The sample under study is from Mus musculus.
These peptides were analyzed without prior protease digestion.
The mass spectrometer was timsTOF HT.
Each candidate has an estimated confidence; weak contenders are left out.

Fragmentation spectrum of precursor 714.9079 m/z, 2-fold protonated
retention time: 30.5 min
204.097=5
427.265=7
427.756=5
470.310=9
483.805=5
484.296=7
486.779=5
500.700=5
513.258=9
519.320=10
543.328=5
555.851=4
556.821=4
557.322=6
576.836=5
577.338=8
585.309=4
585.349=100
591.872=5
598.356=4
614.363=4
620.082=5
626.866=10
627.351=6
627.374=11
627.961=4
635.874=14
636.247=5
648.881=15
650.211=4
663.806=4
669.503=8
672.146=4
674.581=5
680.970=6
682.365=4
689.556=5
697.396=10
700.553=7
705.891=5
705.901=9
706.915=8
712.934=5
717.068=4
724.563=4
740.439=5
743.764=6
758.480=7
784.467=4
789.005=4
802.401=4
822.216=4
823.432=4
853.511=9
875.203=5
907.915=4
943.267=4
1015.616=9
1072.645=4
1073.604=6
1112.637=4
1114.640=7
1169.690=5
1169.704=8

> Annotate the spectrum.
204.097 = y2+ +AN, 758.480 = y7+, 1015.616 = y10+ +GSI, 1072.645 = y11+ +G, 1169.690 = y12+ +P, 585.349 = y12++, 635.874 = y13++ +T, 1112.637 = b12+, 556.821 = b12++, 648.881 = b14++ +IA, 576.836 = y12-NH3++, 626.866 = y13-H2O++, 705.901 = parent-H2O++

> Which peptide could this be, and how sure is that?
- GTTPGGSITKVLIAN, 99%

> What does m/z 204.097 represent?
The peak at m/z 204.097 is y2+: the last 2 residues (AN), charge 1+.

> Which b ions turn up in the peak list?
b12 and b14.

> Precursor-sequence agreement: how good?
The computed m/z is 714.9065; the error is therefore +2.0 ppm.

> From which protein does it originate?
Methylcrotonoyl-CoA carboxylase subunit alpha, mitochondrial (Mccc1, Q99MR8), residues 38 to 52.